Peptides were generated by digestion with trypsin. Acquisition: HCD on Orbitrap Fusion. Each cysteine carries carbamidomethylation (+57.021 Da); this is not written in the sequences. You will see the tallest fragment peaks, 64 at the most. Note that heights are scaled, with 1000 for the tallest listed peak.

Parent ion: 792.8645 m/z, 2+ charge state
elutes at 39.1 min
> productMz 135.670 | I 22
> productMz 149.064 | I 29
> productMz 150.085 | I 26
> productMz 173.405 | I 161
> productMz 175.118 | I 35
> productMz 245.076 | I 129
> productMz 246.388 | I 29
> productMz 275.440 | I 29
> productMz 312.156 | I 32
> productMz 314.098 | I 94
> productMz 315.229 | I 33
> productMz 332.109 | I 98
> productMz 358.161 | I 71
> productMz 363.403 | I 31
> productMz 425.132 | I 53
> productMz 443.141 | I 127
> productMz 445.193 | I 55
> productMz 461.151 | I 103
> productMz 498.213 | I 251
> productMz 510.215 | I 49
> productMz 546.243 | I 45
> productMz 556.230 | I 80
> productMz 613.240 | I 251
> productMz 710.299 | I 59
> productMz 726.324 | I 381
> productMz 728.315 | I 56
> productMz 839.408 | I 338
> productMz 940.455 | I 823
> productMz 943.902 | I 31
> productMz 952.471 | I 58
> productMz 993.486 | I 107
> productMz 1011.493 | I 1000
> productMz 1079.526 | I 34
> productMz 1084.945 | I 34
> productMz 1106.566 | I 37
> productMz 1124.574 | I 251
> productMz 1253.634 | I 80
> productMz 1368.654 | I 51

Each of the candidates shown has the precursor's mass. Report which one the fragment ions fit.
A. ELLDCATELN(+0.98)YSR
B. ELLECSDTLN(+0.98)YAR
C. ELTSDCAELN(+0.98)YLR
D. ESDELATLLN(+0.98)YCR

The answer is D, ESDELATLLN(+0.98)YCR. Matched b and y ions per candidate: 1 for A, 2 for B, 2 for C and 11 for D.

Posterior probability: 99%
Annotation: y8 (1011.493) | y7 (940.455) | y5 (726.324) | y6 (839.408) | y3 (498.213) | y4 (613.240) | y9 (1124.574) | DE internal (245.076) | b4-H2O (443.141) | y8-H2O (993.486) | b4 (461.151) | b3 (332.109) | b3-H2O (314.098) | b5-H2O (556.230) | DEL internal (358.161) | b7-H2O (728.315) | SDEL internal (445.193) | y11 (1368.654) | y9-H2O (1106.566) | y1 (175.118)